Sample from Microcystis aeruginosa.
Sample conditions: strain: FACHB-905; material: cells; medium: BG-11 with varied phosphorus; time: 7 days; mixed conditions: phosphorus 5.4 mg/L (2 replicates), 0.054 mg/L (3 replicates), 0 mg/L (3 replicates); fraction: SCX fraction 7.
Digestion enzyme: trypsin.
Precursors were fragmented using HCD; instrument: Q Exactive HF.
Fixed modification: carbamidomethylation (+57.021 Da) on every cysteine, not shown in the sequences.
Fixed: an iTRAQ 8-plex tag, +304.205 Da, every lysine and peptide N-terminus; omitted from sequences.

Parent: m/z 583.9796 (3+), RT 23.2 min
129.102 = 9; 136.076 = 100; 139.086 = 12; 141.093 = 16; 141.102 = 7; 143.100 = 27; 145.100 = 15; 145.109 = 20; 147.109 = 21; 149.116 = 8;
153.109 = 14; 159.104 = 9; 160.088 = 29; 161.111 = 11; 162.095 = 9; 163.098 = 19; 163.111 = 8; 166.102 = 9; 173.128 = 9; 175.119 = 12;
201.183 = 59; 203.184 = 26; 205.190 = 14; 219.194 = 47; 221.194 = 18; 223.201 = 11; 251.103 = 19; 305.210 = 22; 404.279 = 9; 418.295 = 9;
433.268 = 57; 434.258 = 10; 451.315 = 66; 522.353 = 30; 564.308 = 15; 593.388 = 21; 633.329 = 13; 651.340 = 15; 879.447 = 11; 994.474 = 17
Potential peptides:
1. QMSLDDYAAK, 99%
Mods: only the fixed ones; Mass error: -3.4 ppm; Matched intensity: 43%; Residues whose order the peaks leave open: L4-D5
Fragment ions:
  136.076 Y immonium
  305.210 intact tag
  433.268 b1
  451.315 y1
  522.353 y2
  564.308 b2
  593.388 y3
  633.329 b3-18
  651.340 b3
  879.447 b5
  994.474 b6